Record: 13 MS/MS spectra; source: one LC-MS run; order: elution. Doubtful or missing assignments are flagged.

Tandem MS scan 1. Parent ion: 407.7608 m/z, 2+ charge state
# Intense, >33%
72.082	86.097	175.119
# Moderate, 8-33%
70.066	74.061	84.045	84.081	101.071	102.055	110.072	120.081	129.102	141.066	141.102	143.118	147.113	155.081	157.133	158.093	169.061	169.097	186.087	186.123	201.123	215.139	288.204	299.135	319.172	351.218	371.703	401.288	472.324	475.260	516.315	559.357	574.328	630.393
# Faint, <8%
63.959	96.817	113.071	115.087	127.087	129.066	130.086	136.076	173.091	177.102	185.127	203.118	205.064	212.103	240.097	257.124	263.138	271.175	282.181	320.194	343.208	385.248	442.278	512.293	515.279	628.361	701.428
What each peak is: 74.06 [Imm-T], 84.05 [Imm-Q-NH3], 86.10 [Imm-L/I], 101.07 [a(1)], 158.09 [y(1)-NH3], 175.12 [y(1)], 271.18 [y(2)-NH3], 288.20 [y(2)], 401.29 [y(3)], 472.32 [y(4)]
Best hit: QLTALLR
Confidence: tentative
Could also be: nothing close

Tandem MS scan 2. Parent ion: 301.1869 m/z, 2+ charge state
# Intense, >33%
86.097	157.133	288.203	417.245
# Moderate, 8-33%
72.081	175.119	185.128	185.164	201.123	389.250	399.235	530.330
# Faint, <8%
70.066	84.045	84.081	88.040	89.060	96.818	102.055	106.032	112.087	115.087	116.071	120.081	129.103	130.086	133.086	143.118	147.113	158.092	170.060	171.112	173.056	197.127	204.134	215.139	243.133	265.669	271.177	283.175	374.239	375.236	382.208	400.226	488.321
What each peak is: 72.08 [Imm-V], 84.08 [Imm-K-NH3], 86.10 [Imm-L/I], 129.10 [y(1)-H2O], 130.09 [y(1)-NH3], 143.12 [a(2)], 147.11 [y(1)], 171.11 [b(2)], 204.13 [y(2)], 265.67 [y(6)²⁺], 374.24 [y(4)], 530.33 [y(6)]
Best hit: AVGGLGK
Confidence: fair
Could also be: nothing close

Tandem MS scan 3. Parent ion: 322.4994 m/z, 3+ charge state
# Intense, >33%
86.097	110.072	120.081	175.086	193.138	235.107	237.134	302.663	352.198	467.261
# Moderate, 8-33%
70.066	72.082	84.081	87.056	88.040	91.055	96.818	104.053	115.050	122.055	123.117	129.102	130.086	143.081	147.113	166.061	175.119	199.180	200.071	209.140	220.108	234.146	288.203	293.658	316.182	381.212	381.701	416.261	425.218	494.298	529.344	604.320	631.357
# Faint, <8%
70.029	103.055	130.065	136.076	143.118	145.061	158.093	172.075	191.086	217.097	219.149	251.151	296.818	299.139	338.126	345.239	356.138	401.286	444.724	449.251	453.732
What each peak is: -
Best hit: no peptide assigned

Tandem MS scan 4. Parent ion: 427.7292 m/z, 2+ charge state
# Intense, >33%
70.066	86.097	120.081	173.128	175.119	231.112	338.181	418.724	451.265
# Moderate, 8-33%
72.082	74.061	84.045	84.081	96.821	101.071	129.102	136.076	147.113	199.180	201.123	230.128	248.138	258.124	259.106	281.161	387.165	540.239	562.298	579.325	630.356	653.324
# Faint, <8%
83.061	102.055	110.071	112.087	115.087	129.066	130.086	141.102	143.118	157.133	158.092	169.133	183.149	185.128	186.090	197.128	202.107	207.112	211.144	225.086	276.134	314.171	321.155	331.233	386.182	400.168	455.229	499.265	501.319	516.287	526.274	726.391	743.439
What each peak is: -
Best hit: no confident match

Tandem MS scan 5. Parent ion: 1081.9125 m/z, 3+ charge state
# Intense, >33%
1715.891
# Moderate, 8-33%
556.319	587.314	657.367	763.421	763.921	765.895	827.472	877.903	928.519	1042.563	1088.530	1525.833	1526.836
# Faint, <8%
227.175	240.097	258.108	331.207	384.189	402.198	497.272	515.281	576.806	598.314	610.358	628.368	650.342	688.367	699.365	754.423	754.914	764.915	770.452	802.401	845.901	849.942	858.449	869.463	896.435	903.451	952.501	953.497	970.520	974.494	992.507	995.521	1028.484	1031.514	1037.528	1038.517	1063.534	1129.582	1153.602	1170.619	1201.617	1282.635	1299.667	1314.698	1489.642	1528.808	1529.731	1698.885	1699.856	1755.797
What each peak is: -
Best hit: unidentified

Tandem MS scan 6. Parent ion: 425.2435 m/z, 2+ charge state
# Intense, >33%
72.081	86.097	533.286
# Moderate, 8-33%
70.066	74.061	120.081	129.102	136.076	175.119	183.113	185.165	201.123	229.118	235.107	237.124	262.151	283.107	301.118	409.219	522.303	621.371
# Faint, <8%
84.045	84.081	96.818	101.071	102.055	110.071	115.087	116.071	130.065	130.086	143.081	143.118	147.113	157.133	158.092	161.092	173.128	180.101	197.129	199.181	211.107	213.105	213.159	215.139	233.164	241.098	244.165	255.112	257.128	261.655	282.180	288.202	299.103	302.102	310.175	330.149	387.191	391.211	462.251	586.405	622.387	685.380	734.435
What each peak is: 72.08 [Imm-V], 84.05 [Imm-E-H2O], 86.10 [Imm-L/I], 102.06 [a(1)], 120.08 [Imm-F], 158.09 [y(1)-NH3], 175.12 [y(1)], 185.17 [VL-CO internal], 201.12 [a(2)], 211.11 [b(2)-H2O], 213.16 [VL internal], 229.12 [b(2)], 235.11 [FS internal], 261.66 [y(4)²⁺], 262.15 [y(2)], 310.18 [b(3)-H2O], 391.21 [y(3)-H2O], 409.22 [y(3)], 522.30 [y(4)], 621.37 [y(5)]
Best hit: EVVLFSR
Confidence: good
Could also be: nothing close
Precursor error: -3.7 ppm; Order not shown by the fragments: E1-V2

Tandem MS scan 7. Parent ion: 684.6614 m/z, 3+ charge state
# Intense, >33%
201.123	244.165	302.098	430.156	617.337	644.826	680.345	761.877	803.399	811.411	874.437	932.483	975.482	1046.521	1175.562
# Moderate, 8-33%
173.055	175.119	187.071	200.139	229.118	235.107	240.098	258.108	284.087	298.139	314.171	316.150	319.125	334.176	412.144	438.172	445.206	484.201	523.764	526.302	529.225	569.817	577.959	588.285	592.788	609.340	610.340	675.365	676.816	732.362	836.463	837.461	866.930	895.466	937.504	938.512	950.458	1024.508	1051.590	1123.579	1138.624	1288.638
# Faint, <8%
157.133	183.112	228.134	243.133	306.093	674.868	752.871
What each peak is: -
Best hit: unassigned
Several fragments fit a peptide of similar m/z: DGEQVYAIEATAADGEQKR (3+, m/z 684.33): 173.06 [b(2)], 175.12 [y(1)], 302.10 [b(3)], 430.16 [b(4)], 529.23 [b(5)], 617.34 [y(5)], 732.36 [y(6)], 803.40 [y(7)], 874.44 [y(8)], 975.48 [y(9)], 1046.52 [y(10)], 1175.56 [y(11)]

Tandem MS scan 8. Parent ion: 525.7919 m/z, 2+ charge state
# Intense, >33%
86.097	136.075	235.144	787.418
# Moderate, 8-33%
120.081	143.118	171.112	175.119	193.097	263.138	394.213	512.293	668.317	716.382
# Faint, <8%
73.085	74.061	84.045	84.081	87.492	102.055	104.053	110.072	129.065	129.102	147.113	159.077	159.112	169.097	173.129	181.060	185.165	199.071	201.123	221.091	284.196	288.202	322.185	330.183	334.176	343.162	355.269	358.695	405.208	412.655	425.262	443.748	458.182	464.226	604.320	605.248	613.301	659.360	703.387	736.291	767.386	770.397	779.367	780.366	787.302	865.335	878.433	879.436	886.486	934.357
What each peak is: 86.10 [Imm-L/I], 104.05 [Imm-M], 120.08 [Imm-F], 143.12 [a(2)], 171.11 [b(2)], 175.12 [y(1)], 284.20 [b(3)], 464.23 [y(4)], 604.32 [y(6)-CH4SO], 668.32 [y(6)], 703.39 [y(7)-CH4SO], 767.39 [y(7)]
Best hit: LGLVGFAAM(ox)R
Confidence: tentative
Could also be: nothing close

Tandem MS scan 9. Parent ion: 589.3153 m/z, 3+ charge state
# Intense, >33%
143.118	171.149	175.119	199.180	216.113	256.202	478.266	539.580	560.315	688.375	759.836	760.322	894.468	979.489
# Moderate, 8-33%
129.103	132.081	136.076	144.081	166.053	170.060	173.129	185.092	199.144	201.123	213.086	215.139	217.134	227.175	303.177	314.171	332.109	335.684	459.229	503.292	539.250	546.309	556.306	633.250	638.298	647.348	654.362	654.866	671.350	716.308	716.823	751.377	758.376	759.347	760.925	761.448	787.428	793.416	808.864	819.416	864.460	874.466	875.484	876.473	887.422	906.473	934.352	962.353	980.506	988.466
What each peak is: -
Best hit: none found

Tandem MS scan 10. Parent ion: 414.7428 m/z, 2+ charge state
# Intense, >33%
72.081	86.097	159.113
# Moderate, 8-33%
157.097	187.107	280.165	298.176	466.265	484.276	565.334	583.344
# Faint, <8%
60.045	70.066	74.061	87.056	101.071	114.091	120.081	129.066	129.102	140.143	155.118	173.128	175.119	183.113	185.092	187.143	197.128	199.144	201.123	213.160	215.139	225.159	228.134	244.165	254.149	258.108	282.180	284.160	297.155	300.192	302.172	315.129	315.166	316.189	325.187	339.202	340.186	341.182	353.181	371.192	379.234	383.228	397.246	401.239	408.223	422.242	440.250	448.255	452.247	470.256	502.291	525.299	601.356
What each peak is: -
Best hit: unidentified

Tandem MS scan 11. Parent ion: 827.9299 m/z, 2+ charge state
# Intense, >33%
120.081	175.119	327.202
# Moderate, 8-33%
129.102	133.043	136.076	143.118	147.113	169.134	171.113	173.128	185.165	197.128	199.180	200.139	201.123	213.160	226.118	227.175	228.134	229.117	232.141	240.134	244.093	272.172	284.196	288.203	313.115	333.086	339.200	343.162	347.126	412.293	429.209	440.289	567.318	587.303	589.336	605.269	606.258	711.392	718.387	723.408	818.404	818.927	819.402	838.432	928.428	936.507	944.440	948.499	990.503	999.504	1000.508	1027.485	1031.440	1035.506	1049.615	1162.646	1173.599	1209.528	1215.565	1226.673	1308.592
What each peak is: 133.04 [Imm-C(cam)], 185.17 [a(2)], 213.16 [b(2)], 327.20 [b(3)], 333.09 [DGC(cam) internal], 339.20 [PQL internal], 412.29 [a(4)], 440.29 [b(4)], 606.26 [y(6)], 711.39 [b(7)], 818.93 [prec-H2O²⁺], 819.40 [prec-NH3²⁺], 936.51 [b(9)], 944.44 [y(9)], 1049.62 [b(10)], 1215.57 [y(12)]
Best hit: LVNLPSSPQLLDGC(cam)AA
Confidence: tentative
Could also be: nothing close

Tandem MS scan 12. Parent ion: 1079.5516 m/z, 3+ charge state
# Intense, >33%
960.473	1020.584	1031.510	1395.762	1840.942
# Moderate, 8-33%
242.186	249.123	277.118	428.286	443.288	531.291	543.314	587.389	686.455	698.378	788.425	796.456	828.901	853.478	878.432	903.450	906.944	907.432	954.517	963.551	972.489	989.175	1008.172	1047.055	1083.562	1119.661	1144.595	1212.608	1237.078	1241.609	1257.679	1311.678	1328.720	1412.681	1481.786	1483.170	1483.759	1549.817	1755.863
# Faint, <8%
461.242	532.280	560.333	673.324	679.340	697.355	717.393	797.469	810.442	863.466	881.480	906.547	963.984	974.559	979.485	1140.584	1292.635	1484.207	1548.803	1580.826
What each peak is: -
Best hit: no confident match

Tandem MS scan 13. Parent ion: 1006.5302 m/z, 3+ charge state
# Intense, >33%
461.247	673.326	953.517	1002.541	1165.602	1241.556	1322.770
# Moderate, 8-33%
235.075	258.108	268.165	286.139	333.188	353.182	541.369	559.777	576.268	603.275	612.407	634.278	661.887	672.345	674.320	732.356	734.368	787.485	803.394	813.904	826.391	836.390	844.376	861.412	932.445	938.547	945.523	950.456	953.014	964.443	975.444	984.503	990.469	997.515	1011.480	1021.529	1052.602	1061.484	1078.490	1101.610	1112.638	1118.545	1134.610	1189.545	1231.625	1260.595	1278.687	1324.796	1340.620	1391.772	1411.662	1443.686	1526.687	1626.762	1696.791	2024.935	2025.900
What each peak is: -
Best hit: not identified

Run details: The sample: organism: Synechococcus; treatment: cyanophage infection. Peptides were produced with trypsin as the protease. Fragmentation: HCD; instrument: Q Exactive.